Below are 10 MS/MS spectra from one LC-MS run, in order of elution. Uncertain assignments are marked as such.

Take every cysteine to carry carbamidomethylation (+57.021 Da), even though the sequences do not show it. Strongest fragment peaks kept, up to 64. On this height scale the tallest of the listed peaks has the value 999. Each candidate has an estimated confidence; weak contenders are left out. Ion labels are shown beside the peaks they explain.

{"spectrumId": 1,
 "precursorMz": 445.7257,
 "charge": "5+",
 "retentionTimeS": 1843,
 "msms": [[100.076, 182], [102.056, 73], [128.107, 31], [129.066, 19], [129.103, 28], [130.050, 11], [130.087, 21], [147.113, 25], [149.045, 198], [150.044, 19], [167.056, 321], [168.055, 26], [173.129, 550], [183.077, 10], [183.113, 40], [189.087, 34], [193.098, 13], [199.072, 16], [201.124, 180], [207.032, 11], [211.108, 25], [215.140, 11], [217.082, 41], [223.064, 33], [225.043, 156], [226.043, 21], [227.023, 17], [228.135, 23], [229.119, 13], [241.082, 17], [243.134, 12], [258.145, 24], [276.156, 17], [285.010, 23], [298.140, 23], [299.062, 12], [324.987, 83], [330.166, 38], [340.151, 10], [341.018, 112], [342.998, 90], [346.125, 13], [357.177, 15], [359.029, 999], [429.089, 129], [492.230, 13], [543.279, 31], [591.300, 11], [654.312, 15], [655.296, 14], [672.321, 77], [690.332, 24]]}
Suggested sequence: unknown

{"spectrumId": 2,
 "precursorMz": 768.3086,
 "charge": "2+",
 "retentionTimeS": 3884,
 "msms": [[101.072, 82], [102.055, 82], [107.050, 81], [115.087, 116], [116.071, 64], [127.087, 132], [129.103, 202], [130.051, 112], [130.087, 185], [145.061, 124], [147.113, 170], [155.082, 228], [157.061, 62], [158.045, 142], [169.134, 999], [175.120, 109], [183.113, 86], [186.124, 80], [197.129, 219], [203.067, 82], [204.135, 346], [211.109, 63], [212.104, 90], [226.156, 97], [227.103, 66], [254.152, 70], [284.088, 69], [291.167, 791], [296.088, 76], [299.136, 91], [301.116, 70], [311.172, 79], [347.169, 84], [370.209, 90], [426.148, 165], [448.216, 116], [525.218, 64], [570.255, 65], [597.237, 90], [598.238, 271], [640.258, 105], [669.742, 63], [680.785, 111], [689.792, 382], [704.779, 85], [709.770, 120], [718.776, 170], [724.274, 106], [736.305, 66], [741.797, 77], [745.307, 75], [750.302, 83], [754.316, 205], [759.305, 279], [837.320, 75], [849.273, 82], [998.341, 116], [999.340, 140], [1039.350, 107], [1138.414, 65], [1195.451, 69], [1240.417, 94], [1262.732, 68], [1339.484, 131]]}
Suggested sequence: no confident match

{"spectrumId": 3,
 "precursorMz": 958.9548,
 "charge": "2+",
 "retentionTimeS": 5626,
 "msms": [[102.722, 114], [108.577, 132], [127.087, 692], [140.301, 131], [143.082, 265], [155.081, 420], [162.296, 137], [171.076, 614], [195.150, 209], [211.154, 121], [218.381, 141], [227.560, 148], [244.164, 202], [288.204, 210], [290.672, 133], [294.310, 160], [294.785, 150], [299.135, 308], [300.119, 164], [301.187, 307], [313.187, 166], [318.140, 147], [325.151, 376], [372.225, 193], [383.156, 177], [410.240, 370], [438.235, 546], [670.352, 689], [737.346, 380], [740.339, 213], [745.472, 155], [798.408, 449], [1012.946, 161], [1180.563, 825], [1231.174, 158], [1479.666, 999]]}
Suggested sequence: not identified

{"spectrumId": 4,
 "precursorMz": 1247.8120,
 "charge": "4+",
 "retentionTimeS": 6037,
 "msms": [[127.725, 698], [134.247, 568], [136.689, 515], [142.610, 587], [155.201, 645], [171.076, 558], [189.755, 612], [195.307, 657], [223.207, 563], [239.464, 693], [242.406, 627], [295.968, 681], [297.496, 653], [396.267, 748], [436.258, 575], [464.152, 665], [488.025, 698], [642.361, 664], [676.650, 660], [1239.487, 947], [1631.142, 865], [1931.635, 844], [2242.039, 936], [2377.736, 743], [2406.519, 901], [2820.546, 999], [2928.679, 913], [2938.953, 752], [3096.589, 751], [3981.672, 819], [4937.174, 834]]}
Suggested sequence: none found

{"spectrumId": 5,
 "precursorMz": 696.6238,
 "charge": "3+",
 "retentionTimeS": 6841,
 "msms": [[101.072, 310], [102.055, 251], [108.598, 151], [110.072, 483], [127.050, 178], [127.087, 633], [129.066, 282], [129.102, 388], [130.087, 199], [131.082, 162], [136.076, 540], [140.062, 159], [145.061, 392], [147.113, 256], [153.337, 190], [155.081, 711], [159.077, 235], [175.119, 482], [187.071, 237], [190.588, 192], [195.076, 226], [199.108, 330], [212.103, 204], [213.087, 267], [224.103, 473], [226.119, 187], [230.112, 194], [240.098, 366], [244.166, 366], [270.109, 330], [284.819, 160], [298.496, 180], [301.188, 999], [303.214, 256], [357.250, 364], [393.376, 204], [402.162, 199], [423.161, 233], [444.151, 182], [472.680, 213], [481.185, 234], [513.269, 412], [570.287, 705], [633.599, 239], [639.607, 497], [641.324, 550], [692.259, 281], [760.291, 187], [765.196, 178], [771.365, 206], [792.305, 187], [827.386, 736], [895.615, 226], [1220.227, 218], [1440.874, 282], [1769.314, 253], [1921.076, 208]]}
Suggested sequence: unidentified

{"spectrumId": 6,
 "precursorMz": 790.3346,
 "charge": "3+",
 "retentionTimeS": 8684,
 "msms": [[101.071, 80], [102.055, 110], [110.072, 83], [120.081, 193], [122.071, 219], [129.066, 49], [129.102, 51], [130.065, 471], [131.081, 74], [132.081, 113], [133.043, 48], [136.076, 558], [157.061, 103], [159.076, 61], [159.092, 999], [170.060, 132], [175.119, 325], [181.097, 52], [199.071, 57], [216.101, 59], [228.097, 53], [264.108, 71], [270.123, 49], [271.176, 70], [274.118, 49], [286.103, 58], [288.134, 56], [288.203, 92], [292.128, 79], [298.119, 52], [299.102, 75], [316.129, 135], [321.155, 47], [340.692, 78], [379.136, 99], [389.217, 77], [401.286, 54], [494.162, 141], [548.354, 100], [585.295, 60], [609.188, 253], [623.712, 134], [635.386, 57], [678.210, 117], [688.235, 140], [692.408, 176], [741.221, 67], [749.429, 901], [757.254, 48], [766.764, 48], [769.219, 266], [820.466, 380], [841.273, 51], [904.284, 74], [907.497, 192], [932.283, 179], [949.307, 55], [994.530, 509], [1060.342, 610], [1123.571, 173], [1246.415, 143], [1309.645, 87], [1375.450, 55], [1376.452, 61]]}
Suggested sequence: unassigned

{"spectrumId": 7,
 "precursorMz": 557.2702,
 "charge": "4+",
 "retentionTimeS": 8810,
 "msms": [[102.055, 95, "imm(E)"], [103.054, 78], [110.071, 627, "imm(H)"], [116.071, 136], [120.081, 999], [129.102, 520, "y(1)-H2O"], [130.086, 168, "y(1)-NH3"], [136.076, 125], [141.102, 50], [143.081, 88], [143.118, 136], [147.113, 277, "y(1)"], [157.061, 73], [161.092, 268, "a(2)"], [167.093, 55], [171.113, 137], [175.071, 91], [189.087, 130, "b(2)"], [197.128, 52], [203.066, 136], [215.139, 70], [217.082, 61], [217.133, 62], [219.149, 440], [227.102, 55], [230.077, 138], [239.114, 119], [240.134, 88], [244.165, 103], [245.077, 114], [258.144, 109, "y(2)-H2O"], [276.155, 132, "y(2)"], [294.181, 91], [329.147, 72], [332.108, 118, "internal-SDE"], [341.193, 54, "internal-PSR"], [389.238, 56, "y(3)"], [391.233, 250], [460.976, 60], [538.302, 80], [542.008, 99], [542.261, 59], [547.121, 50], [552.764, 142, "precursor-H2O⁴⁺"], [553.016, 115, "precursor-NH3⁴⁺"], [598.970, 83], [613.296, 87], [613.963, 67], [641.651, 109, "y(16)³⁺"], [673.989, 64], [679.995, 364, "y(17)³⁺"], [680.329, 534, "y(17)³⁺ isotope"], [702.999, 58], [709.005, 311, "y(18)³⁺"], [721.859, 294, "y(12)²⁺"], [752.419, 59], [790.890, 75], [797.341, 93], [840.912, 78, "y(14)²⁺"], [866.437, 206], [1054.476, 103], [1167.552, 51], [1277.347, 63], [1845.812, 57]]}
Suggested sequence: TSDEITHPSRPDEDEKIEK (90%)
Mass error: +3.1 ppm
Explained intensity: 46%
Bonds covered: 8 of 18
Order taken from the database: E4-I5, T6-H7, P8-K16

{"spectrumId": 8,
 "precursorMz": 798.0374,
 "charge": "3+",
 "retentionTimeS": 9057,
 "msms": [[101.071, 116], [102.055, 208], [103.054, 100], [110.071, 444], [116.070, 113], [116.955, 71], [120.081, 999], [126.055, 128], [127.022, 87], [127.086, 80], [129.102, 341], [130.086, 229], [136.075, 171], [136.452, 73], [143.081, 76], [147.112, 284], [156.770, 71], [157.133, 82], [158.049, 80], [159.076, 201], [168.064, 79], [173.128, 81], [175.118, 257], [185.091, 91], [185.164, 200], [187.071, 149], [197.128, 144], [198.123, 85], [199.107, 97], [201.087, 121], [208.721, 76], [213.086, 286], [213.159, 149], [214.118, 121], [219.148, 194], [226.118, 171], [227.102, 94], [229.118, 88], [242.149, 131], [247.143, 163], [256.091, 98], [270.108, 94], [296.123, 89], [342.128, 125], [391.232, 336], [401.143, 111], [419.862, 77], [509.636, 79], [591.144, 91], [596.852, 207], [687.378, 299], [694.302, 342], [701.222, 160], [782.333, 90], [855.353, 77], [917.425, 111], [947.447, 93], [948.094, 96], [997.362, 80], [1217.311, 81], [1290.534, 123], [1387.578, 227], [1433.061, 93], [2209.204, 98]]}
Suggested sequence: no reliable match

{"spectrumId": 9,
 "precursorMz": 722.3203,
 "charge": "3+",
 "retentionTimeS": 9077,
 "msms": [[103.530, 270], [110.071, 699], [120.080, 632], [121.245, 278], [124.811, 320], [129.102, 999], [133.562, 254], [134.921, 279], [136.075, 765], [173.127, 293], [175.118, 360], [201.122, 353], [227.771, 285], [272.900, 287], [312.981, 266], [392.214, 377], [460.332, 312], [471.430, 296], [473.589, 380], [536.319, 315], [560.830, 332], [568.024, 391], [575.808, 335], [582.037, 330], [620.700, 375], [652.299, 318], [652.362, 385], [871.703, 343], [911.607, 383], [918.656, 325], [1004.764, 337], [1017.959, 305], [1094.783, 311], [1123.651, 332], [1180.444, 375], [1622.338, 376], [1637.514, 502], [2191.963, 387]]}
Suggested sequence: not identified

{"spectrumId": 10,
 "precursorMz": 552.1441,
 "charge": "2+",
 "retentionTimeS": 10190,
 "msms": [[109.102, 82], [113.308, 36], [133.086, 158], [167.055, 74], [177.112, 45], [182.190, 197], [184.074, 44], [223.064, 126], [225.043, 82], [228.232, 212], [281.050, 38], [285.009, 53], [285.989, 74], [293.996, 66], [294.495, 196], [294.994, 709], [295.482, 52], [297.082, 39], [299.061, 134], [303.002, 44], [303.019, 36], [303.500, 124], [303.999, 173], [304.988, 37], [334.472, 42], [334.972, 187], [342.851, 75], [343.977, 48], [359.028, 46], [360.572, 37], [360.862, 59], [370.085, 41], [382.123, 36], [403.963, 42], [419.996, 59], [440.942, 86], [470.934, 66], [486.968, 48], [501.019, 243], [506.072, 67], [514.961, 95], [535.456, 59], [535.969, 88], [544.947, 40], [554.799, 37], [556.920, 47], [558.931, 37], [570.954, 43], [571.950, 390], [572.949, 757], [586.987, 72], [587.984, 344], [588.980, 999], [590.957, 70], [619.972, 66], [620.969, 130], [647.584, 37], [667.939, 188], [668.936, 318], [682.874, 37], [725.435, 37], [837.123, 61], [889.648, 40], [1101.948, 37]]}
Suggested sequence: no confident match

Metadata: Material from Brugia malayi was analysed. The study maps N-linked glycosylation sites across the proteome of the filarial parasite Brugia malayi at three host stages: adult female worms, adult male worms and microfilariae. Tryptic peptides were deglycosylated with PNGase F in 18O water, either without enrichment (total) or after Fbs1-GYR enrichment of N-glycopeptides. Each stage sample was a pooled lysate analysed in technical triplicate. The sample: material: whole worms; time: adult male; treatment: PNGase F deglycosylation in 18O water; extract: total tryptic peptides (no enrichment). Protease for the digest: trypsin. Source instrument: Q Exactive.